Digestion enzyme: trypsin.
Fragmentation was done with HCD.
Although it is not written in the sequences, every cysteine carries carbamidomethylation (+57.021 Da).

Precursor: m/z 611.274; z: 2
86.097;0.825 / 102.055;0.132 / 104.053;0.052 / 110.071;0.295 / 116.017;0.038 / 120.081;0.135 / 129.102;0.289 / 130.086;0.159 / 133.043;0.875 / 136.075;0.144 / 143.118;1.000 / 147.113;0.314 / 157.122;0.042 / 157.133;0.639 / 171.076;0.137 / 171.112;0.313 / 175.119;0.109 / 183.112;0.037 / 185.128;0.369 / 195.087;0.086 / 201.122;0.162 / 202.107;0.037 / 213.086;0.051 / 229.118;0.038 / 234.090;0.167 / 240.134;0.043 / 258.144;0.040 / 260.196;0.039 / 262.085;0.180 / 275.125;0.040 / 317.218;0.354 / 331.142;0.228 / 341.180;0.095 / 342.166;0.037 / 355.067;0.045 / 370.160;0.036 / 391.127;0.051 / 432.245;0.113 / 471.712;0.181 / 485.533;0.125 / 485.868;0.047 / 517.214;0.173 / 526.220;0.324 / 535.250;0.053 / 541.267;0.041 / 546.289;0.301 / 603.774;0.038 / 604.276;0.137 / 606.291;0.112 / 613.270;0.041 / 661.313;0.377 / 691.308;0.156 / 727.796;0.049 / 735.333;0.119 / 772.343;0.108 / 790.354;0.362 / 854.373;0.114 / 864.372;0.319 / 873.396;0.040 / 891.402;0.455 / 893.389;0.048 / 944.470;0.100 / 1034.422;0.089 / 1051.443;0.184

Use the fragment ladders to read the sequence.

The precursor, m/z 611.274 with charge state 2+, has neutral mass 1220.533 Da.

The y-ion series, read from the C-terminus, with a start of 19.018 (water plus a proton):
y1 147.113: +128.095 = K
y2 260.196: +113.083 = L/I
y3 317.218: +57.022 = G
y4 432.245: +115.027 = possibly D
y? 546.289: +114.044 = possibly N, or G + G
y? 661.313: +115.024 = D
y? 790.354: +129.041 = E
y? 891.402: +101.048 = T
Spacing between the final y ion and MH+: 330.14 = a stretch of undetermined residues

b series read N-terminus first; origin at a proton (1.007):
b2 171.112: +170.105 = perhaps A + V, or G + L/I (order unknown)
b3 331.142: +160.030 = C(+57.02)

What the steps support is {170.105}CTED{114.044}{115.027}GLK; they leave the rest open. Read L as L or I.

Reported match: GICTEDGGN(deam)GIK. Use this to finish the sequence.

- GI: calculated 170.106, observed 170.105
- GG: calculated 114.043, observed 114.044
- N(deam): calculated 115.027, observed 115.027
Whole peptide: calculated 1220.534 Da, measured 1220.533.

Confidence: 0.99
Identified fragments: 143.12 a2, 133.04 imm C(cam), 86.10 imm L/I, 891.40 y9, 661.31 y7, 790.35 y8, 317.22 y3, 526.22 y10 2+, 147.11 y1, 171.11 b2, 546.29 y6, 129.10 y1-H2O, 331.14 b3, 262.09 int. CT, 517.21 y10-H2O 2+, 234.09 int. CT-CO, 130.09 y1-NH3, 102.06 imm E, 432.25 y4, 772.34 y8-H2O, 391.13 int. CTE, 873.40 y9-H2O, 260.20 y2